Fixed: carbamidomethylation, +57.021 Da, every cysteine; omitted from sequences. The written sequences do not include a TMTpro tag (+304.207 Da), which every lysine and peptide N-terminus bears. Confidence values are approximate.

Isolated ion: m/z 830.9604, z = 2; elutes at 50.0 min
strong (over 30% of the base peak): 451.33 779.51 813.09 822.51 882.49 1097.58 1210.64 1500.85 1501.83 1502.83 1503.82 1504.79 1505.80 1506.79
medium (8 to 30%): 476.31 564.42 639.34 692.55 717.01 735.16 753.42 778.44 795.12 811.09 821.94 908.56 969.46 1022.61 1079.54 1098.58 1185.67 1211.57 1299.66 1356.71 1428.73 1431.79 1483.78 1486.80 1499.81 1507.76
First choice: GNYNESQIK
Probability: 99%
Monoisotopic mass: 1659.9077 Da
Precursor mass error: -0.9 ppm
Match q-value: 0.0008
Taxon: Streptomyces formicae
Residues whose order the peaks leave open: none
Marked peaks: y1 at 451.33, y2 at 564.42, y3 at 692.55, y4 at 779.51, y5 at 908.56, y6 at 1022.61, y7 at 1185.67, y8 at 1299.66, b2 at 476.31, b3 at 639.34, b4 at 753.42, b5 at 882.49, b6 at 969.46, b7 at 1097.58, b8 at 1210.64, b7-H2O at 1079.54, prec-H2O(2+) at 821.94, b7 isotope at 1098.58, b8 isotope at 1211.57

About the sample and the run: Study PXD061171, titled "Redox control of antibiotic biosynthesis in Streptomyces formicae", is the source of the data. The sample is from Streptomyces formicae. Experimental condition: material: whole-cell biomass; medium: SFM agar; time: 5 days growth. Cleavage enzyme: trypsin. These are CID spectra acquired on Orbitrap Eclipse. MS2 resolution: low (0.5 m/z tolerance).